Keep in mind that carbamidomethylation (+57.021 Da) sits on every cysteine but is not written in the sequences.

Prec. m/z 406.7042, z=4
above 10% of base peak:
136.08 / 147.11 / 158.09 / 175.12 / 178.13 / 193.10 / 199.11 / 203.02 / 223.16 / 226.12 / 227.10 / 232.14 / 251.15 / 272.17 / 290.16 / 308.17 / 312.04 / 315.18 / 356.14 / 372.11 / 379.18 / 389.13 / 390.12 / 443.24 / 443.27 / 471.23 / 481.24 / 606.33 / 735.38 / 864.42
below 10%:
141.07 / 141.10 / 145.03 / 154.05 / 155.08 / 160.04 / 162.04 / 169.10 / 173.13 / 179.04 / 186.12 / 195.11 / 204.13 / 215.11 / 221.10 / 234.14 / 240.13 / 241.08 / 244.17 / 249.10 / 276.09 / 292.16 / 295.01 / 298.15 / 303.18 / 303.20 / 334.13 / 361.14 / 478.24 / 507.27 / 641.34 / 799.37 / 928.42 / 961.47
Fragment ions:
- 175.12: y1
- 232.14: y2
- 379.18: y3
- 507.27: y4
- 799.37: y6
- 928.42: y7
- 251.15: b2
- 308.17: b3
- 471.23: b4
- 158.09: y1-NH3
- 215.11: y2-NH3
- 315.18: y3-CH4SO
- 443.27: y4-CH4SO
- 606.33: y5-CH4SO
- 735.38: y6-CH4SO
- 864.42: y7-CH4SO
- 961.47: y8-CH4SO
- 290.16: b3-H2O
- 223.16: a2
- 443.24: a4
- 199.11: int(PE-CO)
- 227.10: int(PE)
- 292.16: int(YK)
- 356.14: int(PEE)
- 136.08: Imm-Y
Top candidate: HLGYKPEEYKM(+15.99)GR
Assignment confidence: 0.99
Modified residues: oxidation on M11; Calculated monoisotopic mass: 1622.7875 Da; Mass error: +0.1 ppm; Matched intensity: 66%; Precursor neutral mass: 1622.788 Da; Residues the ladder does not order: H1-L2, K5-P6, E8-Y9

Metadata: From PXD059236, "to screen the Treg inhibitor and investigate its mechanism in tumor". Material from Homo sapiens was analysed. The proteins were cleaved with trypsin. Instrument: Orbitrap Fusion Lumos; fragmentation: HCD.